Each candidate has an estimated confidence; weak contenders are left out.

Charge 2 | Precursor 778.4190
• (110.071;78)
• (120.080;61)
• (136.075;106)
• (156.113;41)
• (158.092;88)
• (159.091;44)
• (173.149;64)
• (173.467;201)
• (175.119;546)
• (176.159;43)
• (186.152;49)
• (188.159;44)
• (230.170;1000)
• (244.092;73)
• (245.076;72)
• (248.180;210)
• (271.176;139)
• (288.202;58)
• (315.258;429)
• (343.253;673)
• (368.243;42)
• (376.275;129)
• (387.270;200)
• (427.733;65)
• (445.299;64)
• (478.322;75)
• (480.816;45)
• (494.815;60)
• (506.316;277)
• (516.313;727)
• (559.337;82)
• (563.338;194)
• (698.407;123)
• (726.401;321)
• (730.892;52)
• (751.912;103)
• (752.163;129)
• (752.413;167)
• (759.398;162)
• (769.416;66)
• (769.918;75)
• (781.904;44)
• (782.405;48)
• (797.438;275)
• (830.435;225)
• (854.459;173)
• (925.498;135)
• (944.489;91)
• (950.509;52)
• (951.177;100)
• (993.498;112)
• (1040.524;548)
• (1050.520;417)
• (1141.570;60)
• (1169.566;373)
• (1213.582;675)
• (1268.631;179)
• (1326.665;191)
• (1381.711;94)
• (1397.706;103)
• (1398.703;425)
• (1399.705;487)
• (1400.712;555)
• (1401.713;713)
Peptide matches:
1. (tmt)-LYGYAGADEVLR | confident
Chemical formula: C68[13C]4H111N16[15N]O21 | Calculated monoisotopic mass: 1554.8245 Da | Error: -0.7 ppm | Intensity explained: 65% | Taxon: Chaetomium thermophilum | Measured neutral mass: 1554.823 Da | Stretches of unproven order: none
Fragment matches:
| m/z | ion |
|---|---|
| 136.075 | Imm-Y |
| 158.092 | y1-NH3 |
| 175.119 | y1 |
| 230.170 | intact tag |
| 244.092 | int GAD |
| 245.076 | int DE |
| 271.176 | y2-NH3 |
| 288.202 | y2 |
| 315.258 | a1 |
| 343.253 | b1 |
| 387.270 | y3 |
| 478.322 | a2 |
| 506.316 | b2 |
| 516.313 | y4 |
| 563.338 | b3 |
| 698.407 | a4 |
| 726.401 | b4 |
| 759.398 | y7 |
| 769.416 | prec-H2O(2+) |
| 769.918 | prec-H2O(2+) M+1 |
| 797.438 | b5 |
| 830.435 | y8 |
| 854.459 | b6 |
| 925.498 | b7 |
| 993.498 | y9 |
| 1040.524 | b8 |
| 1050.520 | y10 |
| 1141.570 | a9 |
| 1169.566 | b9 |
| 1213.582 | y11 |
| 1268.631 | b10 |
| 1381.711 | b11 |

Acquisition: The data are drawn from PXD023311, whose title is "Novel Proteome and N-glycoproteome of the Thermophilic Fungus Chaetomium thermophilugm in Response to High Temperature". Taxon: Thermochaetoides thermophila. Recorded for this sample: strain: CGMCC 3.17990; material: mycelium; medium: CCM medium; time: 3 days growth; temperature: 30, 50 and 55 °C mixed in one TMT set; fraction: 1. The peptides come from proteins digested with trypsin. Which instrument and fragmentation? Q Exactive Plus and HCD.